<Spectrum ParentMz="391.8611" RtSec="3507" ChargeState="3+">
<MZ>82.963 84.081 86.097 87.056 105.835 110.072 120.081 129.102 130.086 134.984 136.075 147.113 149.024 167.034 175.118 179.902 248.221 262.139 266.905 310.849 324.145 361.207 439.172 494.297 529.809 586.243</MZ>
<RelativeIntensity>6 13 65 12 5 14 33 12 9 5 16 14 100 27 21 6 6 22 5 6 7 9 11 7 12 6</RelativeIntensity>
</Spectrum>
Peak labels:
imm(K-17)	84.081
imm(L/I)	86.097
imm(N)	87.056
imm(H)	110.072
imm(F)	120.081
y1-18	129.102
y1-17	130.086
y1	147.113
y2	262.139
b2	324.145
y3	361.207
b3	439.172
b4	586.243
Potential peptides: {"HWDFNIVDK": 0.99}
Modified residues: none
Chemical formula: C55H76N14O15
Theoretical neutral mass: 1172.5615 Da
Error: +0.0 ppm
Matched intensity: 50%
Backbone bonds with an ion: 6 of 8
Protein match: Phospholipase B-like 1 (PLBD1, Q9GL30)
Organism: Bos taurus

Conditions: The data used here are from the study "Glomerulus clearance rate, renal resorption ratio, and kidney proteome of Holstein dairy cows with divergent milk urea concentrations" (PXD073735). The specimen is from Bos taurus. Sample details: strain: German Holstein; material: kidney cortex and medulla; medium: total mixed ration, 15% crude protein. Digestion enzyme: trypsin. Acquisition was done on Q Exactive HF.